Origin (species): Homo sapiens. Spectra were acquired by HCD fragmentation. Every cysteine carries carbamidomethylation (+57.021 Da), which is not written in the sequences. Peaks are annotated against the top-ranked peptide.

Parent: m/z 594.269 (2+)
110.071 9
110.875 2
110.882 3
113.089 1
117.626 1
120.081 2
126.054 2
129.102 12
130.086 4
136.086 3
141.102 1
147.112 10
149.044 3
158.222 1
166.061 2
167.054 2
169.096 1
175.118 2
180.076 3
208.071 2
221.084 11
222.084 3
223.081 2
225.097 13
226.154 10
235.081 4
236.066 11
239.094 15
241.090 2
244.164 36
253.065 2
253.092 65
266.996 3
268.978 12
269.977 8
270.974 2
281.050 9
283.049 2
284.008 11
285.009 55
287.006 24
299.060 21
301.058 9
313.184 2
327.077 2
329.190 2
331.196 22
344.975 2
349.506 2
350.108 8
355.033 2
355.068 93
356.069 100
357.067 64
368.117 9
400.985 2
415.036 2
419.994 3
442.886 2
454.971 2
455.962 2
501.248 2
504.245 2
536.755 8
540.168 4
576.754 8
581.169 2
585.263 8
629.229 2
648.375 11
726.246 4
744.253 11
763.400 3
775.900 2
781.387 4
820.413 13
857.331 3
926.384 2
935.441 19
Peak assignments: 253.092 [b2] | 244.164 [y2] | 331.196 [y3] | 935.441 [y9] | 820.413 [y8] | 225.097 [a2] | 129.102 [y1-H2O] | 648.375 [y6] | 744.253 [b7] | 147.112 [y1] | 226.154 [y2-H2O] | 110.071 [imm(H)] | 368.117 [b3] | 350.108 [b3-H2O] | 536.755 [y10 2+] | 585.263 [precursor-H2O 2+] | 130.086 [y1-NH3] | 726.246 [b7-H2O] | 235.081 [b2-H2O] | 540.168 [b5] | 857.331 [b8] | 763.400 [y7] | 313.184 [y3-H2O] | 120.081 [imm(F)]
Suggested sequence: DHDGDGFISPK, probability 0.99
Theoretical neutral mass: 1186.5255 Da; Taxon: Homo sapiens; Residues whose order the peaks leave open: G6-F7